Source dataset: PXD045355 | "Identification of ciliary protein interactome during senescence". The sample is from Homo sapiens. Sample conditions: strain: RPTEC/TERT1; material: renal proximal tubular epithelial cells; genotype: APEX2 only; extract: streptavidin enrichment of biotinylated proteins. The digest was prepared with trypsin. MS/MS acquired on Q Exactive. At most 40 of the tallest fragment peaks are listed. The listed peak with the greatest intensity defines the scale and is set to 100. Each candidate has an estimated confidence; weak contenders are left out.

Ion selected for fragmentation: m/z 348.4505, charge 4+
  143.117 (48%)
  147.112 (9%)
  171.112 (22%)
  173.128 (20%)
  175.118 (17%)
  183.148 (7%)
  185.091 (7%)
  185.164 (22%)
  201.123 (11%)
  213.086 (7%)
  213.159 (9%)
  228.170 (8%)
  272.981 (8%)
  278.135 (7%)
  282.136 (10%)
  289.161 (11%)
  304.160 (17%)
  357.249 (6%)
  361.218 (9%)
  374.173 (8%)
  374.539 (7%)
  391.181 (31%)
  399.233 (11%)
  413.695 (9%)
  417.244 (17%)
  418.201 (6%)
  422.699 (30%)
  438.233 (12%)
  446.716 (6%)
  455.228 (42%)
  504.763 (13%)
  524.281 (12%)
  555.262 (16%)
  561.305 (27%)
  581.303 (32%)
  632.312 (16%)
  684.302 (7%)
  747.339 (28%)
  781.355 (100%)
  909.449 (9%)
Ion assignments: 143.117 [a2], 171.112 [b2], 175.118 [y1], 185.164 [int. VL-CO], 213.159 [int. VL], 228.170 [int. VK], 278.135 [y4^2+], 289.161 [y2], 374.539 [y9^3+], 391.181 [y6^2+], 418.201 [y3], 446.716 [y7-NH3^2+], 455.228 [y7^2+], 504.763 [y8^2+], 555.262 [y4], 561.305 [y9^2+], 684.302 [y5], 781.355 [y6], 909.449 [y7]
Sequence: VAVLVKPEHENR
Probability correct: 0.99
Other candidates: none in contention
Monoisotopic mass: 1389.7728 Da | Explained intensity: 59% | Bonds covered: 10 of 11 | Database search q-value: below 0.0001 | Neutral mass: 1389.773 Da | Order not fixed by the main ion series: V1-A2